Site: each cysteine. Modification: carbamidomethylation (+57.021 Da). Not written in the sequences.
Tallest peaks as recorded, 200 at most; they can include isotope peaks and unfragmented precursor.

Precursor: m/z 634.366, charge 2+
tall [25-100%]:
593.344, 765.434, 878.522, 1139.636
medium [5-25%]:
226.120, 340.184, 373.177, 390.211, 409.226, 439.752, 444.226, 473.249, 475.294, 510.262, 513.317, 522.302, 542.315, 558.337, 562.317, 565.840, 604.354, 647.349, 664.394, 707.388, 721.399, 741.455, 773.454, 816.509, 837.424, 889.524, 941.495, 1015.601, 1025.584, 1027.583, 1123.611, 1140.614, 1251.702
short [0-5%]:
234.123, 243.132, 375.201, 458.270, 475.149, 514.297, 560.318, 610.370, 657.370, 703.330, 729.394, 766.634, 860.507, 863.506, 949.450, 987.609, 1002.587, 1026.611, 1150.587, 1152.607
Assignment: KNFLTAAIRPH
Estimated probability: 99%
Alternatives: none
PTMs: none | Chemical formula: C58H94N18O14 | Calculated monoisotopic mass: 1266.7197 Da | Matched intensity: 57% | Bonds covered: 8 of 10 | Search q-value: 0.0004 | Source protein: Sterol-4-alpha-carboxylate 3-dehydrogenase, decarboxylating (Nsdhl, Q9R1J0) | Residues: 180-190 | Precursor neutral mass: 1266.717 Da
Explained peaks: 409.23 is y3 +RPH | 593.34 is y5 +AI | 664.39 is y6 +A | 765.43 is y7 +T | 878.52 is y8 +L | 1025.58 is y9 +F | 1139.64 is y10 +N | 390.21 is b3 +KNF | 604.35 is b5 +LT | 1015.60 is b9 | 647.35 is y6-NH3 | 860.51 is y8-H2O | 226.12 is b2-NH3 | 657.37 is b6-H2O | 729.39 is b7-NH3 | 987.61 is a9 | 375.20 is int. NFL

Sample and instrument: The material is from Mus musculus. Sample conditions: material: sperm from caudal epididymis; time: 8 weeks old; multiplexed genotypes: Tmem232 knockout and wild type. The protease here was trypsin. MS instrument: timsTOF Pro. Fragment m/z values are singly charged equivalents where a charge could be assigned, and as recorded otherwise.